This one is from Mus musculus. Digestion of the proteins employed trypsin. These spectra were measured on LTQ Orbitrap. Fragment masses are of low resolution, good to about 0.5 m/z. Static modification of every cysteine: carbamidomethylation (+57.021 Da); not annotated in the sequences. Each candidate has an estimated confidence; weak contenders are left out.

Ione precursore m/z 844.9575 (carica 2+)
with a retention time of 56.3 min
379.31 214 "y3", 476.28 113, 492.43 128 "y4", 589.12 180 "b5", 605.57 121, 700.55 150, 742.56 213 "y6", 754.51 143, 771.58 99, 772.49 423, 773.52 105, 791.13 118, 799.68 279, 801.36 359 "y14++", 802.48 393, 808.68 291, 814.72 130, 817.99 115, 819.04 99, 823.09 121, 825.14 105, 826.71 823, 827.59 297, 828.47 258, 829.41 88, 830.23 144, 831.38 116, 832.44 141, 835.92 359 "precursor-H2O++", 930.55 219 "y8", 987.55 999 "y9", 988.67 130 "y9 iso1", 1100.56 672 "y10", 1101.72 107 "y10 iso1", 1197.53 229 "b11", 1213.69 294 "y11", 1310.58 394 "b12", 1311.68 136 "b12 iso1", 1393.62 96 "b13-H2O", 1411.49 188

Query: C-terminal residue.
Arginine, i.e. R.

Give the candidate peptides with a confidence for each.
SCEVIIGSTHILTPR(+6)
Chance of being right: 99%
Not ruled out: none in contention